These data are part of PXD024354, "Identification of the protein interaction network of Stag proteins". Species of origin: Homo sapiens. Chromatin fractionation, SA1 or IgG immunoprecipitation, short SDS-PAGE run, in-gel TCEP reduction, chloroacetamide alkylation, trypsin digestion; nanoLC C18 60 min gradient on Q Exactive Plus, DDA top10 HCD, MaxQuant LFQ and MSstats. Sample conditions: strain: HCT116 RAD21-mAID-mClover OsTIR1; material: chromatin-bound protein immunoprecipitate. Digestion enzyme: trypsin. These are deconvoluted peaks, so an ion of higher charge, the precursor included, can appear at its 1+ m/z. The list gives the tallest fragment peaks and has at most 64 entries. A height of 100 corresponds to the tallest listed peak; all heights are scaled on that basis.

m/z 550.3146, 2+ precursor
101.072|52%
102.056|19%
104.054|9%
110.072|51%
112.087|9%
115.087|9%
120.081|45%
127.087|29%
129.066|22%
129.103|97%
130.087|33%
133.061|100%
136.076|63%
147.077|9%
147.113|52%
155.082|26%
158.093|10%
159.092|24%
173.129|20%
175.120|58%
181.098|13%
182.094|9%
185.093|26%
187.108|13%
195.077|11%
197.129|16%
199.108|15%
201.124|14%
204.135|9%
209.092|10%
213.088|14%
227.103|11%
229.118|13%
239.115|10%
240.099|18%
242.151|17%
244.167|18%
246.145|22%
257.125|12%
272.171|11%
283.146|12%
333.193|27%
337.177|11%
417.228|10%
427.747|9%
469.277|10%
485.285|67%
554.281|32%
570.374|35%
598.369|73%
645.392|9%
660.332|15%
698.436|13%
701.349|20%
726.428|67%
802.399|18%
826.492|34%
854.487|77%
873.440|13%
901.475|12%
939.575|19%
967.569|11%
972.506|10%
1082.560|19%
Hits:
#1 RISQIQQLN (confidence 0.98)
PTMs: none
Theoretical neutral mass: 1098.6146 Da
Intensity explained: 37%
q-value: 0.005
Protein: RNA helicase aquarius (AQR, O60306)
Residues: 414-422
Protein's organism: Homo sapiens
Precursor neutral mass: 1098.615 Da
Fragment annotation: 101.072 [imm(Q)] | 112.087 [imm(R-17)] | 133.061 [y(1)] | 229.118 [y(2)-17] | 246.145 [y(2)] | 427.747 [b(7)^2] | 485.285 [b(4)] | 570.374 [a(5)] | 598.369 [b(5)] | 698.436 [a(6)] | 726.428 [b(6)] | 826.492 [a(7)] | 854.487 [b(7)] | 939.575 [a(8)] | 967.569 [b(8)]